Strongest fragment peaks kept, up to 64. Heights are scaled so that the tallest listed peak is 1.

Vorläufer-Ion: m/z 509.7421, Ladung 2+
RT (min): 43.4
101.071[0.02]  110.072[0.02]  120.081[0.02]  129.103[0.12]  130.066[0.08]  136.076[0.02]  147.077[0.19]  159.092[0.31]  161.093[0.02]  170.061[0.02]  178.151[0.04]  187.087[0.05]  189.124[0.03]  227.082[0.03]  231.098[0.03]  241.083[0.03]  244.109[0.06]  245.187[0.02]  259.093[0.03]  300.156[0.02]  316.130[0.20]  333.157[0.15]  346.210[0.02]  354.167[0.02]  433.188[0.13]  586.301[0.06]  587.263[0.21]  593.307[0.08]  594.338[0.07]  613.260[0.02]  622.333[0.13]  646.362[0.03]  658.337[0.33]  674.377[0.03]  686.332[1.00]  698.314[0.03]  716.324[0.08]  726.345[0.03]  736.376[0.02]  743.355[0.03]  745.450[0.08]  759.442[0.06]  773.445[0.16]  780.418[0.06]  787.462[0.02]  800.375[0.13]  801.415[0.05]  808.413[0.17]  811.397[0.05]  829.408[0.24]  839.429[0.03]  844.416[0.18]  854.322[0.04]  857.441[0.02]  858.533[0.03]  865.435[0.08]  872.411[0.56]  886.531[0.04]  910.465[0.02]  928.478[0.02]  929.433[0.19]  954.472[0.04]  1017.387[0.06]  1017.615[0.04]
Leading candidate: REM[Oxidation]PGVWGA
Certainty: 99%
Lower-ranked matches: none found
Elemental formula: C44H67N13O13S; Calculated monoisotopic mass: 1017.4702 Da; Bond coverage: 5 of 8; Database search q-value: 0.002; Protein match: Cip1-interacting zinc finger protein (CIZ1, Q9ULV3); Residues: 536-544; Protein's organism: Homo sapiens; Precursor neutral mass: 1017.470 Da
Annotated peaks:
101.071[0.02][none]  110.072[0.02][none]  120.081[0.02][none]  129.103[0.12][none]  130.066[0.08][none]  136.076[0.02][none]  147.077[0.19][y_2]  159.092[0.31][W immonium]  161.093[0.02][none]  170.061[0.02][none]  178.151[0.04][none]  187.087[0.05][none]  189.124[0.03][none]  227.082[0.03][none]  231.098[0.03][none]  241.083[0.03][none]  244.109[0.06][int WG]  245.187[0.02][none]  259.093[0.03][none]  300.156[0.02][none]  316.130[0.20][none]  333.157[0.15][y_3]  346.210[0.02][none]  354.167[0.02][none]  433.188[0.13][b_3]  586.301[0.06][y_6]  587.263[0.21][b_5]  593.307[0.08][none]  594.338[0.07][none]  613.260[0.02][none]  622.333[0.13][b_6-CH4SO]  646.362[0.03][none]  658.337[0.33][a_6]  674.377[0.03][none]  686.332[1.00][b_6]  698.314[0.03][none]  716.324[0.08][none]  726.345[0.03][none]  736.376[0.02][none]  743.355[0.03][none]  745.450[0.08][none]  759.442[0.06][none]  773.445[0.16][none]  780.418[0.06][none]  787.462[0.02][none]  800.375[0.13][none]  801.415[0.05][none]  808.413[0.17][b_7-CH4SO]  811.397[0.05][none]  829.408[0.24][none]  839.429[0.03][none]  844.416[0.18][a_7]  854.322[0.04][none]  857.441[0.02][none]  858.533[0.03][none]  865.435[0.08][b_8-CH4SO]  872.411[0.56][b_7]  886.531[0.04][none]  910.465[0.02][none]  928.478[0.02][none]  929.433[0.19][b_8]  954.472[0.04][none]  1017.387[0.06][none]  1017.615[0.04][none]

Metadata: Sample source (organism): Homo sapiens. Recorded for this sample: strain: HCT116; material: colon cancer cells. The peptides went into the measurement without being digested by a protease. The measurements were made on Orbitrap Fusion Lumos.